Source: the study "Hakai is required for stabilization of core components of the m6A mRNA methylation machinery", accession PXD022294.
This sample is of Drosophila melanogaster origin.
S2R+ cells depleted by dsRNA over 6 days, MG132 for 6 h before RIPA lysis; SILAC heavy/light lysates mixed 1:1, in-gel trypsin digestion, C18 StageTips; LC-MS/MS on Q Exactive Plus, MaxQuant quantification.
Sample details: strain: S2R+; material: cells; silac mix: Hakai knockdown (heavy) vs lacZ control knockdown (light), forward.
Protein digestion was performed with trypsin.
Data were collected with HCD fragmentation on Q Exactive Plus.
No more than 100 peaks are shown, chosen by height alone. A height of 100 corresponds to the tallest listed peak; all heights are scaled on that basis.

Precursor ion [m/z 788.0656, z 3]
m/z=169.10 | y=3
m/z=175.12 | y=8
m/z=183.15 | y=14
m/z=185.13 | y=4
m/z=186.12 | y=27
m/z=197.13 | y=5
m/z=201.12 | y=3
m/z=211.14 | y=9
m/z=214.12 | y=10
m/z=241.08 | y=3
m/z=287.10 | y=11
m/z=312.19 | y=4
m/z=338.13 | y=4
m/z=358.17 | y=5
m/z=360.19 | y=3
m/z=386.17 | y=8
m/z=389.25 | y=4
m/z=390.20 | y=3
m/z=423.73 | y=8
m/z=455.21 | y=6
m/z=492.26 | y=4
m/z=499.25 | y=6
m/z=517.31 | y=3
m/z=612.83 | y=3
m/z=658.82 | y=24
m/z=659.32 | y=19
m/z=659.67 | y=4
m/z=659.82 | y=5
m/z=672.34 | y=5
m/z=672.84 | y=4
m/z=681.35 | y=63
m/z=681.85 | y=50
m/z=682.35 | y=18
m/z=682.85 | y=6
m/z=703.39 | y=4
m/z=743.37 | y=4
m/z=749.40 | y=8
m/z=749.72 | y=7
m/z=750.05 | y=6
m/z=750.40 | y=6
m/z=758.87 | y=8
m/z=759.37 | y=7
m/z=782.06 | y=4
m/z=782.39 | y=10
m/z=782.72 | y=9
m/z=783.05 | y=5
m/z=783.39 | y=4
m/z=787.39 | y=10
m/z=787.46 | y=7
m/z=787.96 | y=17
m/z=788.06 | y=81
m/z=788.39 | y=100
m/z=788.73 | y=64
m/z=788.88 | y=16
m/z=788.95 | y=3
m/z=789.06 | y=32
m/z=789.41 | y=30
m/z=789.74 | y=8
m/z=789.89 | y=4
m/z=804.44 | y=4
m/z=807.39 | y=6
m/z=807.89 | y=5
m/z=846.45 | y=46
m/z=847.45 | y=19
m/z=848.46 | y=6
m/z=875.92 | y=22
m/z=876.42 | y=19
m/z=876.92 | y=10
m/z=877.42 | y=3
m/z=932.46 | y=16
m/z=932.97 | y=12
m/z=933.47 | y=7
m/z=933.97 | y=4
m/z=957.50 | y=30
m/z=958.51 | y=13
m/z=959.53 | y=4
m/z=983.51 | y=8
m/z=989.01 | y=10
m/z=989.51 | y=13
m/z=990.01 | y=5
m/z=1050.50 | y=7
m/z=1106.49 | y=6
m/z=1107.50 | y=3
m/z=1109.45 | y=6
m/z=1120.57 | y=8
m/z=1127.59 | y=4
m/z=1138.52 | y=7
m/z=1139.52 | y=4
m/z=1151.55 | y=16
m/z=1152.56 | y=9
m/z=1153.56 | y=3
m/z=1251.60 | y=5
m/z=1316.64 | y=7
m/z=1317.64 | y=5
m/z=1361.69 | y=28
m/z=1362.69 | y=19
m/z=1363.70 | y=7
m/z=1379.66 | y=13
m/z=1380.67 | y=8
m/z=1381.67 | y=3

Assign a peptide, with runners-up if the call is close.
#1 DGNVLLHEMQ[+0.9840]IQHPTASMIAR, probability 98%

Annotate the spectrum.
y1 (175.12) | b3 (287.10) | a4 (358.17) | b4 (386.17) | y8 2+ (423.73) | y9 2+ (492.26) | b5 (499.25) | y11 2+ (612.83) | b7 (749.40) | y20 3+ (749.72) | y20 3+ isotope (750.05) | b7 isotope (750.40) | b13 2+ (758.87) | b13 2+ isotope (759.37) | precursor-H2O 3+ (782.06) | precursor-NH3 3+ (782.39) | precursor-NH3 3+ isotope (782.72) | precursor-NH3 3+ 2nd isotope (783.05) | precursor-NH3 3+ 3rd isotope (783.39) | precursor 3+ (788.06) | precursor 3+ isotope (788.39) | precursor 3+ 2nd isotope (788.73) | precursor 3+ 3rd isotope (789.06) | b14 2+ (807.39) | b14 2+ isotope (807.89) | y8 (846.45) | y8 isotope (847.45) | y8 2nd isotope (848.46) | y15 2+ (875.92) | y15 2+ isotope (876.42) | y15 2+ 2nd isotope (876.92) | y15 2+ 3rd isotope (877.42) | y16 2+ (932.46) | y16 2+ isotope (932.97) | y16 2+ 2nd isotope (933.47) | y16 2+ 3rd isotope (933.97) | y9 (983.51) | y17 2+ (989.01) | y17 2+ isotope (989.51) | y17 2+ 2nd isotope (990.01) | b19-NH3 2+ (1050.50) | b10 (1138.52) | b10 isotope (1139.52) | b11 (1251.60) | b12 (1379.66) | b12 isotope (1380.67) | b12 2nd isotope (1381.67)